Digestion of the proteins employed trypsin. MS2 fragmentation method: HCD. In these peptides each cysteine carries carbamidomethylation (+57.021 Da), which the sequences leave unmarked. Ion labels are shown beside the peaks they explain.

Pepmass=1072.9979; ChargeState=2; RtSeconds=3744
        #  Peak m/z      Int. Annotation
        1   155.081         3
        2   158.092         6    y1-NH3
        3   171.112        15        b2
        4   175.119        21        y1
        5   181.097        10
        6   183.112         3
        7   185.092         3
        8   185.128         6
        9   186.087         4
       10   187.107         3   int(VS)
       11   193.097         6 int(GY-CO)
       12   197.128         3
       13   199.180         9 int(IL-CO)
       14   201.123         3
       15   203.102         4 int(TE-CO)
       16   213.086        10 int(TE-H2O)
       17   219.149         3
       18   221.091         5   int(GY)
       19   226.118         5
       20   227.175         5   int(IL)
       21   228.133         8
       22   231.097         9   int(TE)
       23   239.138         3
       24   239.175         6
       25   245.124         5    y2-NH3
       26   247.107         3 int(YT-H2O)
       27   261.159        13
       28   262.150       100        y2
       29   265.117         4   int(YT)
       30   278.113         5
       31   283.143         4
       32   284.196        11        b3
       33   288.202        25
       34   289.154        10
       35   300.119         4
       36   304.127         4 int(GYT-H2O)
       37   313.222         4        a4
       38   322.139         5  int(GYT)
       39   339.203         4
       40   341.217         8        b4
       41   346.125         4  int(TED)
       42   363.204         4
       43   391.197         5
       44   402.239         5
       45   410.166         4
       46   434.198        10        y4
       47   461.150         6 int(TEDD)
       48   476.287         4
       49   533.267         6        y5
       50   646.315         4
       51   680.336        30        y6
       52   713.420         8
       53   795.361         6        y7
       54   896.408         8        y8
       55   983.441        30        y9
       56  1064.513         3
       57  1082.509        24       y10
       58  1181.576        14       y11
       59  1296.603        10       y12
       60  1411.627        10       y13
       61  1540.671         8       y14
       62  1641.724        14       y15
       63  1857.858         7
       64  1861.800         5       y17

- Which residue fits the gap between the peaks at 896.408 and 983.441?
  Delta = 87.033; match: serine (S) (residue mass 87.032).

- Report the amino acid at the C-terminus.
  The residue is arginine (R).

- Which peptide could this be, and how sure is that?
  GILGYTEDDVVSTDFVGDSR (confidence 99%)